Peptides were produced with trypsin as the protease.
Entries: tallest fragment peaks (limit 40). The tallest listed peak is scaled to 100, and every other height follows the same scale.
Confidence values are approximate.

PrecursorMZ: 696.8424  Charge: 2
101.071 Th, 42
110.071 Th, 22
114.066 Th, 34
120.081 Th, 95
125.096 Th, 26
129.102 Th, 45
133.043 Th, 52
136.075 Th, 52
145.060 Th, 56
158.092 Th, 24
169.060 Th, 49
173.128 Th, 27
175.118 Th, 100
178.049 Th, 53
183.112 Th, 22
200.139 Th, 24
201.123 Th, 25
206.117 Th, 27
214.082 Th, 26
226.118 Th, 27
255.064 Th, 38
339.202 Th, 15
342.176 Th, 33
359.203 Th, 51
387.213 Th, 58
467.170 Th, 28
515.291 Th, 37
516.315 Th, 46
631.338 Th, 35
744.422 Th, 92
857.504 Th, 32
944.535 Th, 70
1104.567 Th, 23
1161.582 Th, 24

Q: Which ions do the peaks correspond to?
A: {"y1": 175.118, "y6": 744.422, "y8": 944.535, "b2": 145.060, "immonium C(cam)": 133.043, "y4": 516.315, "y5": 631.338, "y7": 857.504, "b3-H2O": 214.082, "y1-NH3": 158.092, "y10": 1161.582, "y9": 1104.567}

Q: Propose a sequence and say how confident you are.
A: SGSGC[Carbamidomethyl]SILDEVIR
Estimated confidence: 0.99

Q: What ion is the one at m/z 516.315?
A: The m/z 516.315 peak is y4, meaning the last 4 residues (EVIR), charge 1+.

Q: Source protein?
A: Secretoglobin family 2A member 1 (Scgb2a1, Q9JHB9), residues 19 to 31 (shared; other genes: 1).

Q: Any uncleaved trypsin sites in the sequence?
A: Zero missed sites.